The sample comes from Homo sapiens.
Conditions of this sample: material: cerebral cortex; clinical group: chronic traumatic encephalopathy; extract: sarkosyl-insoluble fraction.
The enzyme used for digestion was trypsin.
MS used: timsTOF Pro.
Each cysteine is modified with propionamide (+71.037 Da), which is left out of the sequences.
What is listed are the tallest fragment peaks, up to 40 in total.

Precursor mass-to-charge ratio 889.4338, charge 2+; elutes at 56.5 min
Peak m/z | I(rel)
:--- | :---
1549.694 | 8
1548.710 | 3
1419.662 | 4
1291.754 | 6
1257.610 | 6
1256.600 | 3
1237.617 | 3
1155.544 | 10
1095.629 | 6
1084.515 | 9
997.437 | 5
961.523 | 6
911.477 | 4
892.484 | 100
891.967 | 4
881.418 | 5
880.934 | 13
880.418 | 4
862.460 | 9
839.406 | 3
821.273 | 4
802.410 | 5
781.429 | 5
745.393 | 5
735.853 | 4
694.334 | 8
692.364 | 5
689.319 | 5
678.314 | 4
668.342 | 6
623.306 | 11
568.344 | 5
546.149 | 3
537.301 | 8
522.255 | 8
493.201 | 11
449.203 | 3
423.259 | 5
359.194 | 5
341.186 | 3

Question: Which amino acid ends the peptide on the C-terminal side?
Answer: The residue is lysine (K).

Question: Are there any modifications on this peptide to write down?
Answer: No.

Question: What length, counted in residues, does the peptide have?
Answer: It has 14 residues.

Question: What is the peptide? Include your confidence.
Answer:
- TKEYTACELMNIYK (high, 99%)

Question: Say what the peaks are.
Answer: 423.259 y3+; 537.301 y4+; 668.342 y5+; 781.429 y6+; 1084.515 y8+; 1155.544 y9+; 1256.600 y10+; 1419.662 y11+; 1548.710 y12+; 359.194 b3+; 522.255 b4+; 623.306 b5+; 694.334 b6+; 997.437 b8+; 678.314 b11++; 341.186 b3-H2O+; 880.418 precursor-H2O++